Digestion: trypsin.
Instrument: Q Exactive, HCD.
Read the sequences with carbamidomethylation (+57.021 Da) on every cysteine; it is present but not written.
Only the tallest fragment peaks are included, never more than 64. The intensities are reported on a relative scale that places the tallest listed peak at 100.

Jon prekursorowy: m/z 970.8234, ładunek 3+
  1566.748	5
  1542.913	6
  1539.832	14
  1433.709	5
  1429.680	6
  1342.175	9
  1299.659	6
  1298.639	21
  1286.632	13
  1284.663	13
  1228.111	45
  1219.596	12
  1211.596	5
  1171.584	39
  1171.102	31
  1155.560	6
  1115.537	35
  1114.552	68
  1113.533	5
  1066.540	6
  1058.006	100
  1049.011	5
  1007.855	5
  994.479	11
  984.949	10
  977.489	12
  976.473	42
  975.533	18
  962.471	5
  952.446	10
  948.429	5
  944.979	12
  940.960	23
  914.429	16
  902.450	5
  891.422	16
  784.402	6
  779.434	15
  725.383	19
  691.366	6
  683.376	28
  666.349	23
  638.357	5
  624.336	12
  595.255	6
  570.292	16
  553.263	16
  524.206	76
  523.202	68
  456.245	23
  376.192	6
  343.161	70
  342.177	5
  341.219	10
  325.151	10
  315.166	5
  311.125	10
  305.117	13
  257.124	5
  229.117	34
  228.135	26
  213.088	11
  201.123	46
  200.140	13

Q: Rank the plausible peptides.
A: DLNLNLIYAVNTHMHADHITGSGYLK
Confidence in the match: secure, 99%

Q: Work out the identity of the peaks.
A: internal LN-28 200.140, a2 201.123, internal LN 228.135, b2 229.117, a3 315.166, b3-18 325.151, internal LNL 341.219, internal NLN 342.177, b3 343.161, b4 456.245, b5-17 553.263, b5 570.292, y6 624.336, b6-17 666.349, b6 683.376, y7 725.383, b7-17 779.434, y16(2+) 891.422, b16-17(2+) 902.450, y17(2+) 940.960, y9 975.533, y18(2+) 976.473, y19-18(2+) 1049.011, y19(2+) 1058.006, y20(2+) 1114.552, y21(2+) 1171.102, y22-17(2+) 1219.596, y22(2+) 1228.111, y23(2+) 1284.663, y12 1298.639, y13 1429.680, y14 1566.748

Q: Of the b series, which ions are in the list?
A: b2, b3, b4, b5 and b6.

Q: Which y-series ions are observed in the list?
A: y6, y7, y9, y12, y13, y14, y16, y17, y18, y19, y20, y21, y22 and y23.